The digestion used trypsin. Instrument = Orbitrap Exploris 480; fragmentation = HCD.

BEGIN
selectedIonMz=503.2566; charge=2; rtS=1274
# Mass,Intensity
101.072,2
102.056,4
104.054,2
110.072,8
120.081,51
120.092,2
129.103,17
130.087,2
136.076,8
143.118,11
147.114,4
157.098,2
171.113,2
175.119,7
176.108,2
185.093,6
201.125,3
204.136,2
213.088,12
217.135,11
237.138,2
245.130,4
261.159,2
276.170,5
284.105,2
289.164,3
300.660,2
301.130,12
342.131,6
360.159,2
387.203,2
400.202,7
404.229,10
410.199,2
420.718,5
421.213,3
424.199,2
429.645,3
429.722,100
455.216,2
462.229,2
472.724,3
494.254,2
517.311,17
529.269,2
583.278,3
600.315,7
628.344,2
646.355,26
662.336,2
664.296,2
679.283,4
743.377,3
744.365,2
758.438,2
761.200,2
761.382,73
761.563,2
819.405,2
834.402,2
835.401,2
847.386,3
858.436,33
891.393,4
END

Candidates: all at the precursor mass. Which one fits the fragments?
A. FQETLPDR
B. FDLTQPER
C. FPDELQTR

Candidate C. Matched fragment ions of the b and y series: 4 for A, 4 for B and 10 for C.

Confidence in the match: very strong
Fragment matches:
101.072  imm Q
102.056  imm E
120.081  imm F
175.119  y1
185.093  int PD-CO
213.088  int PD
217.135  a2
245.130  b2
276.170  y2
342.131  int PDE
360.159  b3
387.203  y3-NH3
404.229  y3
420.718  y7-H2O++
421.213  y7-NH3++
429.722  y7++
455.216  int PDEL
494.254  p-H2O++
517.311  y4
583.278  int PDELQ
628.344  y5-H2O
646.355  y5
743.377  y6-H2O
744.365  y6-NH3
761.382  y6
858.436  y7